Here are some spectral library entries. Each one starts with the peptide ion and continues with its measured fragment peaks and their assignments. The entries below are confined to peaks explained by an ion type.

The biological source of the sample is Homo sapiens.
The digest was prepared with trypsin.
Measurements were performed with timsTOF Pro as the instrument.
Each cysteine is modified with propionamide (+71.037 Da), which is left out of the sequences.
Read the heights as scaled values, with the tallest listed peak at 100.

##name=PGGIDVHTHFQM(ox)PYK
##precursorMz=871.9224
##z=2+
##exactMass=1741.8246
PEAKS
297.190	10 (a4)
325.189	9 (b4)
407.232	27 (y3)
422.200	9 (b5-H2O)
440.213	11 (b5)
475.218	6 (y7-NH3++)
490.264	6 (y4-CH4SO)
539.281	16 (b6)
554.268	15 (y4)
652.321	11 (y10++)
676.345	16 (b7)
777.386	14 (b8)
798.863	7 (b14++)
823.398	8 (y14++)
839.922	100 (parent-CH4SO++)
862.915	36 (parent-H2O++)
914.448	12 (b9)
966.448	15 (y7)
1061.515	6 (b10)
1067.495	8 (y8)
1189.564	10 (b11)
1204.559	12 (y9)
1303.615	9 (y10)
1418.639	8 (y11)
Estimated probability: 98%

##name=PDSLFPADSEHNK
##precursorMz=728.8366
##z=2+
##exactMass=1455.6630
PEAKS
300.121	14 (b3)
385.208	9 (a4)
395.194	11 (b4-H2O)
398.216	4 (y3)
413.203	14 (b4)
449.199	3 (y8++)
532.275	28 (a5)
542.260	6 (b5-H2O)
560.273	22 (b5)
579.279	4 (y10++)
614.290	7 (y5)
637.260	6 (int. PADSEH)
657.316	2 (b6)
720.314	4 (parent-NH3++)
800.356	5 (y7)
879.395	3 (y8-H2O)
897.407	100 (y8)
1044.478	23 (y9)
1157.559	3 (y10)
1244.601	4 (y11)
Estimated probability: 99%

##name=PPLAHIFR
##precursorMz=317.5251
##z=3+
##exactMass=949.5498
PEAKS
209.103	19 (int. AH)
308.192	12 (b3)
322.190	43 (y2)
435.272	100 (y3)
572.339	11 (y4)
626.339	5 (y5-NH3)
643.367	29 (y5)
756.439	13 (y6)
Estimated probability: 99%

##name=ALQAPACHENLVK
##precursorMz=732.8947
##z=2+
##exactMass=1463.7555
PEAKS
313.190	69 (b3)
367.198	12 (b4-NH3)
384.226	46 (b4)
456.280	13 (y4-NH3)
532.768	21 (y9-NH3++)
541.278	18 (y9++)
602.355	16 (y5)
609.240	28 (int. PACHE)
631.827	17 (y11-H2O++)
632.305	18 (y11-NH3++)
640.822	35 (y11++)
697.377	14 (y12++)
723.285	13 (int. PACHEN)
739.398	26 (y6)
984.480	11 (y8)
1081.538	100 (y9)
1152.580	67 (y10)
1219.584	11 (b11)
1263.615	13 (y11-NH3)
Estimated probability: 99%